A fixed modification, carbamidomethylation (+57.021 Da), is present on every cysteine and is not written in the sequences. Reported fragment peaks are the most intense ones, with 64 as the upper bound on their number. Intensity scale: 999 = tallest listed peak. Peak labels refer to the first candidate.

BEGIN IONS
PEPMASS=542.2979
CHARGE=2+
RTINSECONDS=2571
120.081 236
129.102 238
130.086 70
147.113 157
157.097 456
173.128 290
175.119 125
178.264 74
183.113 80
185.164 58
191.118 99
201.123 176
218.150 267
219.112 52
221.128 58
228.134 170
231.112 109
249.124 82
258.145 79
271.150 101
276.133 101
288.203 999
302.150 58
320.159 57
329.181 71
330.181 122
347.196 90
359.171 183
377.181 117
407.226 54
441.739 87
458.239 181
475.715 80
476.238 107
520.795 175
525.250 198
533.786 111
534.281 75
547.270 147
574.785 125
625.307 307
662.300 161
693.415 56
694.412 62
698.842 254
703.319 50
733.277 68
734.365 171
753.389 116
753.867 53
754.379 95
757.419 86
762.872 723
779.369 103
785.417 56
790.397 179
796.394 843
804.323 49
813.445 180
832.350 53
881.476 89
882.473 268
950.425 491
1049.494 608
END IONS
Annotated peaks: -
Likeliest peptide: not identified

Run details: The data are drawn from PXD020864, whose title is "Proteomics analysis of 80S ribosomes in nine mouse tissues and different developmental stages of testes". Source species: Mus musculus. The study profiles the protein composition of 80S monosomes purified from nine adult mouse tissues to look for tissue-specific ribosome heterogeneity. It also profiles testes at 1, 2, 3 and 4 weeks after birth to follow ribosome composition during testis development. Sample conditions: material: liver; time: adult; extract: 80S ribosome (monosome) proteins. Cleavage enzyme: trypsin. Fragmentation by HCD; spectra measured on Orbitrap Fusion Lumos.